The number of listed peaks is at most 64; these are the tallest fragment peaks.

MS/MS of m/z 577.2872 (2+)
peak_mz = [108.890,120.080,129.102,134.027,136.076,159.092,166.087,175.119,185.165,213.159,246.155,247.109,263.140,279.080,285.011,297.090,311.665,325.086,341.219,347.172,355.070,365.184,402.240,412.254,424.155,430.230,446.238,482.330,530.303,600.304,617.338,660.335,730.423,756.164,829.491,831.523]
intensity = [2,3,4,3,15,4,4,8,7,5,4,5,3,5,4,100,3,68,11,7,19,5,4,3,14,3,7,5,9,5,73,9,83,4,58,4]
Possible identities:
1. C(+58.01)YVLSQNLR, probability 0.99
Modifications: carboxymethylation on C1
Chemical formula: C49H80N14O16S
Calculated monoisotopic mass: 1152.5597 Da
Error: +0.1 ppm
Explained intensity: 78%
Backbone bonds with an ion: 5 of 8
Source protein: Integrin alpha-6 (Itga6, Q61739)
Order not fixed by the main ion series: C1-Y2, Q6-L8
Ions assigned: 175.119 -> y1; 530.303 -> y4; 617.338 -> y5; 730.423 -> y6; 829.491 -> y7; 325.086 -> b2; 424.155 -> b3; 134.027 -> a1; 297.090 -> a2; 185.165 -> VL-CO internal; 213.159 -> VL internal; 263.140 -> YV internal; 136.076 -> imm Y

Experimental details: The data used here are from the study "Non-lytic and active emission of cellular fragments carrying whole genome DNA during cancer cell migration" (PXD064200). Biological source: Mus musculus. Proteolysis: trypsin. The spectra were recorded on Orbitrap Fusion.